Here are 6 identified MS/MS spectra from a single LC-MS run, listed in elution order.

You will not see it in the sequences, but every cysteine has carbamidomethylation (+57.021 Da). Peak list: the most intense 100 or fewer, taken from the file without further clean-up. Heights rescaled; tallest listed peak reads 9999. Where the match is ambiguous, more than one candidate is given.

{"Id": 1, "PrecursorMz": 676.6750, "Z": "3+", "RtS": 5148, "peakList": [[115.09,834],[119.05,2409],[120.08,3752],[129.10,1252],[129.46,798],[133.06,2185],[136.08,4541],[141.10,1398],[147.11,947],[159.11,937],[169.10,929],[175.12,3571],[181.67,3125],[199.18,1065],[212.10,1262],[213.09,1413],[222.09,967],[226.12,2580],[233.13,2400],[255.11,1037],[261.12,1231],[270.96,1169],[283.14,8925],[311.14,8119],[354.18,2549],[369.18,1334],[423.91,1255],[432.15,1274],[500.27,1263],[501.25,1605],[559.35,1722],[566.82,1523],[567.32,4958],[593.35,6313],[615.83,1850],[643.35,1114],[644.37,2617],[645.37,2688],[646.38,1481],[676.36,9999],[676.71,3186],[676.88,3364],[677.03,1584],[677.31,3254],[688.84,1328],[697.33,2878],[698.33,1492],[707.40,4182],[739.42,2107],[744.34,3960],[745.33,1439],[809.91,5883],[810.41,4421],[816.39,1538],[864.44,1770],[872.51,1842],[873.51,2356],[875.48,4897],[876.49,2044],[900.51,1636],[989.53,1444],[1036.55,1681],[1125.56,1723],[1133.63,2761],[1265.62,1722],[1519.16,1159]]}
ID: YFVPQQFENPANPAIHR
Probability correct: 99%
What each peak is: 120.08 = Imm-F; 136.08 = Imm-Y; 141.10 = PA-CO internal; 169.10 = PA internal; 175.12 = y1; 212.10 = NP internal; 226.12 = PQ internal; 283.14 = a2; 311.14 = b2; 354.18 = PQQ internal; 501.25 = PQQF internal; 593.35 = y5; 688.84 = y12-NH3++; 707.40 = y6; 744.34 = PQQFEN internal; 745.33 = PQQFEN internal iso1; 809.91 = y14++; 810.41 = y14++ iso1; 875.48 = y8; 876.49 = y8 iso1; 989.53 = y9

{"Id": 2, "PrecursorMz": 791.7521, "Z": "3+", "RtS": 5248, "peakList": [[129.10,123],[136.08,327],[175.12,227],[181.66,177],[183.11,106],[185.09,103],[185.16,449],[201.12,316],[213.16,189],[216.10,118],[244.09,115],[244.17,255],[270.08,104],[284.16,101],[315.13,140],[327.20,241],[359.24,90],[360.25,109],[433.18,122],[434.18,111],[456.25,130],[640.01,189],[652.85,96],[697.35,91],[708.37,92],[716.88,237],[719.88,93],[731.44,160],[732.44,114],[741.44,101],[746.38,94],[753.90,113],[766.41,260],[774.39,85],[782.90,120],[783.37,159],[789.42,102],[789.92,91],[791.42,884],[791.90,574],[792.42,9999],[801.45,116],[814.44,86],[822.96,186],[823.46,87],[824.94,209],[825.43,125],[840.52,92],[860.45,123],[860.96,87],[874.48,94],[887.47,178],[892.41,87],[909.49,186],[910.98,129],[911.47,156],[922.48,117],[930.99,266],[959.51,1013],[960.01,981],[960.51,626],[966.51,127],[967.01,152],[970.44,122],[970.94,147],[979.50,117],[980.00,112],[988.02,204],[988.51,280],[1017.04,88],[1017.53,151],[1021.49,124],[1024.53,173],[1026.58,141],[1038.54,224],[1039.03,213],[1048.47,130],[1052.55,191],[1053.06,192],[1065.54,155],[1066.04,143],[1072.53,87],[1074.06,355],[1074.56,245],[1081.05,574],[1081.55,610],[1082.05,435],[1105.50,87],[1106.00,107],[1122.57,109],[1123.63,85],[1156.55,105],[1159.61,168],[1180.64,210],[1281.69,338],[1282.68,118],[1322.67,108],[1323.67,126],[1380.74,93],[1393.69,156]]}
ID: IVNEPTAAALAYGLDKGEKEQR
Probability correct: 99%
What each peak is: 136.08 = Imm-Y; 175.12 = y1; 185.16 = a2; 213.16 = b2; 327.20 = b3; 456.25 = b4; 697.35 = y12++; 746.38 = y6; 753.90 = y13++; 789.42 = y14++; 789.92 = y14++ iso1; 814.44 = b16++; 824.94 = y15++; 825.43 = y15++ iso1; 860.45 = y16++; 874.48 = y7; 910.98 = y17++; 959.51 = y18++; 960.01 = y18++ iso1; 960.51 = y18++ iso2; 1072.53 = y20-NH3++; 1081.05 = y20++; 1081.55 = y20++ iso1; 1082.05 = y20++ iso2; 1159.61 = y10; 1322.67 = y11; 1323.67 = y11 iso1

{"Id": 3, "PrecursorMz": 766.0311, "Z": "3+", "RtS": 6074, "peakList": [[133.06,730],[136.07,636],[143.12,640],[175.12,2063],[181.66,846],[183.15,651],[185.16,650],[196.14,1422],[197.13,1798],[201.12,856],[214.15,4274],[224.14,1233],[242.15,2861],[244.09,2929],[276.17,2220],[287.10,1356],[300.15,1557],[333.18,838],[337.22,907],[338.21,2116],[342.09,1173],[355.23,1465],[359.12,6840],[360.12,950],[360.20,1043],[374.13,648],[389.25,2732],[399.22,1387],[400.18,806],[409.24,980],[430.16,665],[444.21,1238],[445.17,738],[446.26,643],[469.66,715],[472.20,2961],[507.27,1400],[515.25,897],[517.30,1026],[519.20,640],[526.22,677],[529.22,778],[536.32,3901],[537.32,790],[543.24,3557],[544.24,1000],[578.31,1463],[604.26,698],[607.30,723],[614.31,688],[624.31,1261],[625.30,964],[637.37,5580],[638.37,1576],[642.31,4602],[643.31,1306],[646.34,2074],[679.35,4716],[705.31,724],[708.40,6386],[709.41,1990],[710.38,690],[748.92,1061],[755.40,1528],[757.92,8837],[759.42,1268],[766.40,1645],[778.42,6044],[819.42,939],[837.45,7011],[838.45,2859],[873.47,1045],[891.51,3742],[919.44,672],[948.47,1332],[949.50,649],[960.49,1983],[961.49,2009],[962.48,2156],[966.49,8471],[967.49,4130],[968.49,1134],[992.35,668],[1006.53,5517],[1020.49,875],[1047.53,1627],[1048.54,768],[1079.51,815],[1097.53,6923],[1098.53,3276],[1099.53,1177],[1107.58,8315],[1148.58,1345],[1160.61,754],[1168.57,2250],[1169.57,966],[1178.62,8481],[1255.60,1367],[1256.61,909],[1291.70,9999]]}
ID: DQDIAVIGGGDSAMEEATFLTR
Probability correct: 99%
What each peak is: 175.12 = y1; 244.09 = b2; 276.17 = y2; 287.10 = GGGD internal; 300.15 = DIA internal; 342.09 = b3-NH3; 359.12 = b3; 360.12 = b3 iso1; 389.25 = y3; 399.22 = DIAV internal; 444.21 = a4; 472.20 = b4; 515.25 = a5; 526.22 = b5-NH3; 536.32 = y4; 537.32 = y4 iso1; 543.24 = b5; 544.24 = b5 iso1; 614.31 = a6; 637.37 = y5; 638.37 = y5 iso1; 642.31 = b6; 643.31 = b6 iso1; 708.40 = y6; 709.41 = y6 iso1; 755.40 = b7; 837.45 = y7; 838.45 = y7 iso1; 948.47 = y8-H2O; 966.49 = y8; 967.49 = y8 iso1; 968.49 = y8 iso2; 1079.51 = y9-H2O; 1097.53 = y9; 1098.53 = y9 iso1; 1099.53 = y9 iso2; 1168.57 = y10; 1169.57 = y10 iso1; 1255.60 = y11; 1256.61 = y11 iso1
Probably mixed in: QILATDIVTAFGQR, charge 2, m/z 766.93; its peaks: 242.15 = b2; 355.23 = b3; 360.20 = y3; 507.27 = y4; 578.31 = y5; 679.35 = y6; 778.42 = y7; 891.51 = y8; 1006.53 = y9; 1107.58 = y10; 1178.62 = y11; 1291.70 = y12

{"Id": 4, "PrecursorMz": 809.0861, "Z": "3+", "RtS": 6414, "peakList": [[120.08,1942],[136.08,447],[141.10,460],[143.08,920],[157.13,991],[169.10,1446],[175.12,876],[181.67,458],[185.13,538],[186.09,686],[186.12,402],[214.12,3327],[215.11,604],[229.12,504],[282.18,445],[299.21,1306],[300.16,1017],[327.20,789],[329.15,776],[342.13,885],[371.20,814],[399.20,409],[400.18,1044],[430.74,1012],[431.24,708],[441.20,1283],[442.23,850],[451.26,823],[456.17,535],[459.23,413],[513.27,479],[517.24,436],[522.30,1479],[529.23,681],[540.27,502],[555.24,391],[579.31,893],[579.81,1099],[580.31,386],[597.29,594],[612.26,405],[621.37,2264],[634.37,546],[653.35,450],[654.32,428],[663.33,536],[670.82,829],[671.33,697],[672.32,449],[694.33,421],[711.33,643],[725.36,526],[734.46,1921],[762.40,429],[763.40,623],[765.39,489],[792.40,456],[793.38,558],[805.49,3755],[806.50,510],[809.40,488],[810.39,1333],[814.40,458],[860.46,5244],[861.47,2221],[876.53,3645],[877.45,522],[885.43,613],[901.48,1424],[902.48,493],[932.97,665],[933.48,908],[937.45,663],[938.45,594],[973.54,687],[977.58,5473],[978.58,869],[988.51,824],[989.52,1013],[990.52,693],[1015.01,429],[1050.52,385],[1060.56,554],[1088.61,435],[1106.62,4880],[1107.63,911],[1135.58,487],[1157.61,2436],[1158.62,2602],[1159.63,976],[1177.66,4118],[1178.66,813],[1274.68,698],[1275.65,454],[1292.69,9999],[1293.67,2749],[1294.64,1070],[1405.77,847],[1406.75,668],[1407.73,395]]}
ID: LYQFAAAGDLAFPAINVNDSVTK
Probability correct: 90%
What each peak is: 120.08 = Imm-F; 136.08 = Imm-Y; 579.31 = y11++; 579.81 = y11++ iso1; 580.31 = y11++ iso2; 663.33 = y6; 762.40 = y7; 765.39 = b7; 937.45 = b9; 938.45 = b9 iso1; 989.52 = y9; 990.52 = y9 iso1; 1050.52 = b10; 1060.56 = y10; 1157.61 = y11; 1158.62 = y11 iso1; 1159.63 = y11 iso2
Probably mixed in: AAAIDAETAAIVAYLR, charge 2, m/z 809.94; its peaks: 143.08 = b2; 175.12 = y1; 214.12 = b3; 327.20 = b4; 442.23 = b5; 451.26 = y3; 513.27 = b6; 522.30 = y4; 621.37 = y5; 734.46 = y6; 805.49 = y7; 814.40 = b9; 876.53 = y8; 885.43 = b10; 977.58 = y9; 1106.62 = y10; 1177.66 = y11; 1292.69 = y12; 1405.77 = y13

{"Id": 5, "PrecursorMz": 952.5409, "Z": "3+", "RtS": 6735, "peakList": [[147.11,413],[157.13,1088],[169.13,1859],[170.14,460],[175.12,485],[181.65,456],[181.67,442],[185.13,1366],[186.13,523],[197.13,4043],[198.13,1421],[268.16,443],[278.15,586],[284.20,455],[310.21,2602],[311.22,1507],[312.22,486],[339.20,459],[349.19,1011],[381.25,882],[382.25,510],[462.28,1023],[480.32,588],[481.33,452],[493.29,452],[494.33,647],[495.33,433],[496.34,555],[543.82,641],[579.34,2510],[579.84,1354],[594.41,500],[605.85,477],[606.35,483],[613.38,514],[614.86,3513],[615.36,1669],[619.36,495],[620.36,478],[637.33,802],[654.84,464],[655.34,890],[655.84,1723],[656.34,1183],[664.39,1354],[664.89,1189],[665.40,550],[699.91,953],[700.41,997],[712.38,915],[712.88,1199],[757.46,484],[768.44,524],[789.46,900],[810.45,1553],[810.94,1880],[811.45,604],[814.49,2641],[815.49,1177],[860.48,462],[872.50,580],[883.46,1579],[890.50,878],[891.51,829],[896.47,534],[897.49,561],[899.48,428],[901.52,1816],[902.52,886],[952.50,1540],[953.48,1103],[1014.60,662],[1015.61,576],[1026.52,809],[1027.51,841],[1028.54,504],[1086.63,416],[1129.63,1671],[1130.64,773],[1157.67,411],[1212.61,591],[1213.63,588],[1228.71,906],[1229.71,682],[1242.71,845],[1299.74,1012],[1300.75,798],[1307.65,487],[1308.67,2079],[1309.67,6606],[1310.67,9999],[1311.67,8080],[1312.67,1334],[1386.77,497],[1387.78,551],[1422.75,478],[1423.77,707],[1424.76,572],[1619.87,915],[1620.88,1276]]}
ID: TAPVHAVITPVAAVAASGIDLSGPVVIAMK
Probability correct: 99%
What each peak is: 147.11 = y1; 268.16 = APV internal; 278.15 = y2; 284.20 = AVI internal; 339.20 = PVAA internal; 349.19 = y3; 462.28 = y4; 480.32 = PVVIA internal; 543.82 = b11++; 579.34 = b12++; 579.84 = b12++ iso1; 605.85 = b13-H2O++; 606.35 = b13-H2O++ iso1; 614.86 = b13++; 615.36 = b13++ iso1; 664.39 = b14++; 664.89 = b14++ iso1; 665.40 = b14++ iso2; 699.91 = b15++; 700.41 = b15++ iso1; 757.46 = y7; 789.46 = b8; 814.49 = y8; 815.49 = y8 iso1; 872.50 = b9-H2O; 890.50 = b9; 891.51 = b9 iso1; 901.52 = y9; 902.52 = y9 iso1; 1014.60 = y10; 1015.61 = y10 iso1; 1086.63 = b11; 1129.63 = y11; 1130.64 = y11 iso1; 1157.67 = b12; 1228.71 = b13; 1229.71 = b13 iso1; 1242.71 = y12; 1299.74 = y13; 1300.75 = y13 iso1; 1386.77 = y14; 1387.78 = y14 iso1

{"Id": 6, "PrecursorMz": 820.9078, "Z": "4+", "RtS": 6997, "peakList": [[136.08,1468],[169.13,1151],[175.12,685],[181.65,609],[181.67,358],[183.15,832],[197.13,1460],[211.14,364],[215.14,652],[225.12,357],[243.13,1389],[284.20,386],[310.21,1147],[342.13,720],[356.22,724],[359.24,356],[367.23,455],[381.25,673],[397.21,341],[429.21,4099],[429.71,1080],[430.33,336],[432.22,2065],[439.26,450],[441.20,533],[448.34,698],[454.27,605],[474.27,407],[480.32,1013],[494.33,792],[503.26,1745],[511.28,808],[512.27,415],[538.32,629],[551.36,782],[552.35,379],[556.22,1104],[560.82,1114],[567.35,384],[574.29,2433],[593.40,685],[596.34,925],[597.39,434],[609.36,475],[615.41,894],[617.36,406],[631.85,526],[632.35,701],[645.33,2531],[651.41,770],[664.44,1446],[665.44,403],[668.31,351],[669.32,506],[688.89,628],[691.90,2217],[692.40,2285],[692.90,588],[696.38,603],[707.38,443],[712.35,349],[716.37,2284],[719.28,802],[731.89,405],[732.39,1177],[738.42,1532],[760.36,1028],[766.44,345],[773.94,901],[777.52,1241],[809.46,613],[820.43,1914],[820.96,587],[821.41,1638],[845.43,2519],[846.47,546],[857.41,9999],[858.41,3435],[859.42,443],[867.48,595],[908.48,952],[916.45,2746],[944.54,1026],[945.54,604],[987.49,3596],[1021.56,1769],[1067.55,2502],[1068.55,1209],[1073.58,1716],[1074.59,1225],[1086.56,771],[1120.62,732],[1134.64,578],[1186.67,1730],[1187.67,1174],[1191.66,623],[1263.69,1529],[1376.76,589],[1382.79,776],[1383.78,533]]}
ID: LGIPVIAILDTNCDPDEVDYPIPGNDDAIR
Probability correct: 90%
What each peak is: 136.08 = Imm-Y; 175.12 = y1; 284.20 = b3; 310.21 = IPV internal; 342.13 = PDE internal; 359.24 = y3; 367.23 = GIPV internal; 381.25 = b4; 429.21 = y8++; 429.71 = y8++ iso1; 441.20 = PDEV internal; 474.27 = y4; 480.32 = b5; 494.33 = PVIAI internal; 556.22 = PDEVD internal; 593.40 = b6; 664.44 = b7; 665.44 = b7 iso1; 719.28 = PDEVDY internal; 760.36 = y7; 777.52 = b8; 857.41 = y8; 858.41 = y8 iso1; 859.42 = y8 iso2; 1067.55 = y10; 1068.55 = y10 iso1
Probably mixed in: ELLPVVDTPGIELVAAEAAAAGAER, charge 3, m/z 821.44; its peaks: 243.13 = b2; 356.22 = b3; 432.22 = y4; 503.26 = y5; 574.29 = y6; 645.33 = y7; 651.41 = b6; 716.37 = y8; 766.44 = b7; 867.48 = b8; 916.45 = y10; 987.49 = y11; 1021.56 = b10; 1086.56 = y12; 1134.64 = b11; 1263.69 = b12; 1376.76 = b13

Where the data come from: Sampled organism(s): Mycobacterium tuberculosis H37Rv. Cultures induced with anhydrotetracycline 36 h, labelled with azidohomoalanine 12 h; newly synthesized proteins captured on alkyne click-chemistry resin, on-column trypsin digestion; label-free LC-MS/MS on Orbitrap Eclipse. Enzymatic digestion was performed using trypsin. What were the spectra measured on? Orbitrap Eclipse.